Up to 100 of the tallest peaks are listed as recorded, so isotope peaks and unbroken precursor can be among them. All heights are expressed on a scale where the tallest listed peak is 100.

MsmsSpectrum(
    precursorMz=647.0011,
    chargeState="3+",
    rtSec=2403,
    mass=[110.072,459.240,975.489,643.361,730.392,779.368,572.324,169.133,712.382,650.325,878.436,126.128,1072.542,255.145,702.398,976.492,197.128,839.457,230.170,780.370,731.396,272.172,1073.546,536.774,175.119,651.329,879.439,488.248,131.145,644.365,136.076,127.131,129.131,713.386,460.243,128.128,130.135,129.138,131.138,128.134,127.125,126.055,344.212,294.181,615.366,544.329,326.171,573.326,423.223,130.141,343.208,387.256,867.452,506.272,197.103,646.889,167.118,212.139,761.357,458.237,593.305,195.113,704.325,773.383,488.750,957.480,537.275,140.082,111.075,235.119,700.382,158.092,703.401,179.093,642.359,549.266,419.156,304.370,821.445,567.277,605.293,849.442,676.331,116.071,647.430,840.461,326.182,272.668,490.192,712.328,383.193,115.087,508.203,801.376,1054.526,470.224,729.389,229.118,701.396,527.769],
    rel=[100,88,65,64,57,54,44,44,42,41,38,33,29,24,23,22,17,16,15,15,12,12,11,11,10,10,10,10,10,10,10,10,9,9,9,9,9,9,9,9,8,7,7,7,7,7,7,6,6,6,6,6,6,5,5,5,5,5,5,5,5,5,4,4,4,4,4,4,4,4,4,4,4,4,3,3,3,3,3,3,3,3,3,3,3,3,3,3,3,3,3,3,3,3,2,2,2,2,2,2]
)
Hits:
1) [+229.1629]-NDIASHPPVEGSYAPR | near certain
Mods: a TMT 6/10/11-plex tag on the N-terminus | Chemical formula: C82[13C]4H132N23[15N]O27 | Mass error: +0.8 ppm | Explained intensity: 92% | Bonds covered: 15 of 15 | From protein: Staphylococcal nuclease domain-containing protein 1 (SND1, Q7KZF4) | Protein positions: 716-731 | Species: Homo sapiens | Residues whose order the peaks leave open: none
Labelled peaks: 175.119 y1, 272.172 y2, 343.208 y3, 506.272 y4, 593.305 y5, 650.325 y6, 779.368 y7, 878.436 y8, 975.489 y9, 488.248 y9²⁺, 1072.542 y10, 536.774 y10²⁺, 344.212 b1, 459.240 b2, 572.324 b3, 643.361 b4, 730.392 b5, 867.452 b6, 158.092 y1-NH3, 255.145 y2-NH3, 326.182 y3-NH3, 761.357 y7-H2O, 957.480 y9-H2O, 1054.526 y10-H2O, 527.769 y10-H2O²⁺, 712.382 b5-H2O, 849.442 b6-H2O, 544.329 a3, 615.366 a4, 702.398 a5, 839.457 a6, 167.118 int PP-CO, 169.133 int PV-CO, 195.113 int PP, 197.128 int PV, 229.118 int DI, 235.119 int HP, 294.181 int PPV, 326.171 int PVE, 383.193 int PVEG, 423.223 int PPVE, 470.224 int PVEGS, 567.277 int PPVEGS, 110.072 imm H, 136.076 imm Y, 230.170 tag ion, 126.128 reporter, 127.125 reporter, 127.131 reporter, 128.128 reporter, 128.134 reporter, 129.131 reporter, 129.138 reporter, 130.135 reporter, 130.141 reporter, 131.138 reporter, 131.145 reporter, 111.075 imm H 13C, 460.243 b2 13C, 488.750 y9²⁺ 13C, 537.275 y10²⁺ 13C, 573.326 b3 13C, 644.365 b4 13C, 651.329 y6 13C, 703.401 a5 13C, 713.386 b5-H2O 13C, 731.396 b5 13C, 780.370 y7 13C, 840.461 a6 13C, 879.439 y8 13C, 976.492 y9 13C, 1073.546 y10 13C

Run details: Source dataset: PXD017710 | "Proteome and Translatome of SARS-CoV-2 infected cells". organism=Homo sapiens. Sample details: run type: fraction series; material: cells; fraction: 2. The protease used was trypsin. Acquired on Q Exactive HF with HCD.